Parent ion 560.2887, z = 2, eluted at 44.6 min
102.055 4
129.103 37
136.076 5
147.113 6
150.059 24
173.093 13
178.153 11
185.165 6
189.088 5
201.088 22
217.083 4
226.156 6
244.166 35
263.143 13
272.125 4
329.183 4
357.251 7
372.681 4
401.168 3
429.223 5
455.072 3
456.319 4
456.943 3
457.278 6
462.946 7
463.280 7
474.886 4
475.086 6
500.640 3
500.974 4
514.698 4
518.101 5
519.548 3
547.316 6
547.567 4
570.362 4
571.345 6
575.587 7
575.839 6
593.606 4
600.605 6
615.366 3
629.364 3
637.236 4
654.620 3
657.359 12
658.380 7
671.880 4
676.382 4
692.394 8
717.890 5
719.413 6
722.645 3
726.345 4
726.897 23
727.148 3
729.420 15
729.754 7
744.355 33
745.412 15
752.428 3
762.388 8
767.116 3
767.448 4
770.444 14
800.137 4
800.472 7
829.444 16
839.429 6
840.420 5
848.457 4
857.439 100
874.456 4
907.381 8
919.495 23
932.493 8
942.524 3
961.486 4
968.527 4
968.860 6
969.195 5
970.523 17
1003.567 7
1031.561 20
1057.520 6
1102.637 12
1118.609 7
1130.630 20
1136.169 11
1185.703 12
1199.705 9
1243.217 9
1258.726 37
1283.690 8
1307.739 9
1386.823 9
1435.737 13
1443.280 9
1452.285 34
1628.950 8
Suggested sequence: AEAEKSQLIM, probability 99%
PTMs: none
Formula: C47H82N12O17S
Theoretical neutral mass: 1118.5642 Da
Error: -1.2 ppm
Intensity explained: 33%
Bonds covered: 6 of 9
Source protein: Flotillin-1 (FLOT1, O75955)
Location: 298-307
Taxon: Homo sapiens
Precursor neutral mass: 1118.563 Da
Residues whose order the peaks leave open: A1-E2, K5-Q7
Annotated peaks: 150.059 (y1), 263.143 (y2), 719.413 (y6), 848.457 (y7), 919.495 (y8), 201.088 (b2), 272.125 (b3), 401.168 (b4), 744.355 (b7), 372.681 (b7++), 857.439 (b8), 429.223 (b8++), 970.523 (b9), 726.345 (b7-H2O), 839.429 (b8-H2O), 840.420 (b8-NH3), 173.093 (a2), 829.444 (a8), 942.524 (a9), 329.183 (int(AEK)), 457.278 (int(KSQL)), 102.055 (imm. E)

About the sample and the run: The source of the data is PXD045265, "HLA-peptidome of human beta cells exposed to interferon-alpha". The sample material stems from Homo sapiens. Recorded for this sample: strain: ECN90 beta-cell line; material: pancreatic beta cells; treatment: interferon-alpha; fraction: odd HPLC fractions pool. Measurement was carried out with no protease digestion. The data come from Q Exactive HF.